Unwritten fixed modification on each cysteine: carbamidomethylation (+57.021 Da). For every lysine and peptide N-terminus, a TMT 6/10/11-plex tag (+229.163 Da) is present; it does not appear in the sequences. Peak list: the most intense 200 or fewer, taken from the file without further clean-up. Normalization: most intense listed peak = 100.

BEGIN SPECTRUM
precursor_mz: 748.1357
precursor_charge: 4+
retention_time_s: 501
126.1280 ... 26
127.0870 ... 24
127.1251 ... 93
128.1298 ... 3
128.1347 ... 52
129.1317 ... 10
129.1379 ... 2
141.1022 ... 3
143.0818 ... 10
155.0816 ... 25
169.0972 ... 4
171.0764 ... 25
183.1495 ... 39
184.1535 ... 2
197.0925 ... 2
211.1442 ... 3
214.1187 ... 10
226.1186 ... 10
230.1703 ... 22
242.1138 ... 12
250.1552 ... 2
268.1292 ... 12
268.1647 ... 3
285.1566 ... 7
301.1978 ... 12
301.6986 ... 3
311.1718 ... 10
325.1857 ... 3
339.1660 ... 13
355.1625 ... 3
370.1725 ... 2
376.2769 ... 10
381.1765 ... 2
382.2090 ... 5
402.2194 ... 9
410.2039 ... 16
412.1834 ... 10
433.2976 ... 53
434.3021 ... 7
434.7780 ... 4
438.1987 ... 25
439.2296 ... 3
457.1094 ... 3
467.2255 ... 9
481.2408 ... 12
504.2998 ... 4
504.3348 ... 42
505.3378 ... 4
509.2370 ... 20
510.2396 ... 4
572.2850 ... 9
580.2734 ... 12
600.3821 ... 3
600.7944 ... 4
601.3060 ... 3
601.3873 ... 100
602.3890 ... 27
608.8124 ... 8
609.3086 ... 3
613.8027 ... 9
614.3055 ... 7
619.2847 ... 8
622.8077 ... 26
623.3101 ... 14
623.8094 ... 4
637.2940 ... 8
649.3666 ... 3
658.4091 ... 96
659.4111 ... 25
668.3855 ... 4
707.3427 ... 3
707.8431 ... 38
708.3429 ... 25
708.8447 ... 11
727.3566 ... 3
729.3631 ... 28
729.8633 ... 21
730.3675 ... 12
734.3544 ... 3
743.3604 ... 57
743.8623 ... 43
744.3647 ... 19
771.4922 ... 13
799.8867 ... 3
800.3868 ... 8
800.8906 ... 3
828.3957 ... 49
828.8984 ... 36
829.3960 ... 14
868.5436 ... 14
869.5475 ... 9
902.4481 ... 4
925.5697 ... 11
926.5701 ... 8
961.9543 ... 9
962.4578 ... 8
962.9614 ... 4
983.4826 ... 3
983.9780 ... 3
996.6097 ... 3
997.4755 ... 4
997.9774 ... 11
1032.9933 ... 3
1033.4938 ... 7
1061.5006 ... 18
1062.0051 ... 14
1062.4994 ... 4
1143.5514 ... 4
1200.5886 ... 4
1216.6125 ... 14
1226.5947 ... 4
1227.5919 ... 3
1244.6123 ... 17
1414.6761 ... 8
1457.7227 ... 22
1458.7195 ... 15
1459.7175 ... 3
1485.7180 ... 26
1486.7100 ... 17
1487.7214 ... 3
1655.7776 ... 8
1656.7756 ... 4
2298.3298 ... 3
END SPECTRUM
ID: SMTCELEDPDKVEEAVPPQK 60%
Neutral mass: 2988.514 Da
Identified fragments:
y1 376.2769
y2 504.3348
y3 601.3873
y3++ 301.1978
y6 868.5436
y6++ 434.7780
b14++ 1061.5006
cleaved tag 230.1703
reporter ion 126.1280
reporter ion 127.1251
reporter ion 128.1298
reporter ion 128.1347
reporter ion 129.1317
reporter ion 129.1379
y3++ iso1 301.6986
y2 iso1 505.3378
y3 iso1 602.3890
y6 iso1 869.5475
b14++ iso1 1062.0051
b14++ iso2 1062.4994

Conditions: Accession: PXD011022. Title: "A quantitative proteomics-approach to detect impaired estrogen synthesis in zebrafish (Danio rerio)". The sample derives from Danio rerio. Sample details: material: testis; time: 21 days exposure. Enzymatic digestion was performed using trypsin. Measured on Q Exactive.